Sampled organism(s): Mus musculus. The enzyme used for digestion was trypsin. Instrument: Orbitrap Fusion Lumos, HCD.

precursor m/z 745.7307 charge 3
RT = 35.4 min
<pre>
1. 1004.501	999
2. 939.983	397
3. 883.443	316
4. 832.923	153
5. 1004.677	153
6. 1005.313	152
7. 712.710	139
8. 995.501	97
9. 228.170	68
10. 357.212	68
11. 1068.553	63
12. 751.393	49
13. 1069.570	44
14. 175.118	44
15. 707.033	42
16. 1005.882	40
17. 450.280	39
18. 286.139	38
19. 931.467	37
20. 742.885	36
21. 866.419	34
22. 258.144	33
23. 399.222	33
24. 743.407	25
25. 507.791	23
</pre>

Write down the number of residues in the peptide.
17 residues.

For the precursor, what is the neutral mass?
The calculation (m/z − 1.00728) × 3 returns 2234.170 Da.

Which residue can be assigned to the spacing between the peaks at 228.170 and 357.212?
The step is 129.042; glutamate (E) has residue mass 129.043 and matches it.

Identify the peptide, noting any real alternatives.
VKELTYQTEEDRK[+114.0429]NVLR, almost certain

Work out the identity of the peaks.
175.12 is y1; 450.28 is y6²⁺; 507.79 is y7²⁺; 751.39 is y11²⁺; 832.92 is y12²⁺; 883.44 is y13²⁺; 939.98 is y14²⁺; 1004.50 is y15²⁺; 1068.55 is y16²⁺; 228.17 is b2; 357.21 is b3; 931.47 is y14-NH3²⁺; 995.50 is y15-H2O²⁺; 258.14 is internal KE

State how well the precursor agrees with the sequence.
The calculated m/z is 745.7291, so the error is +2.1 ppm.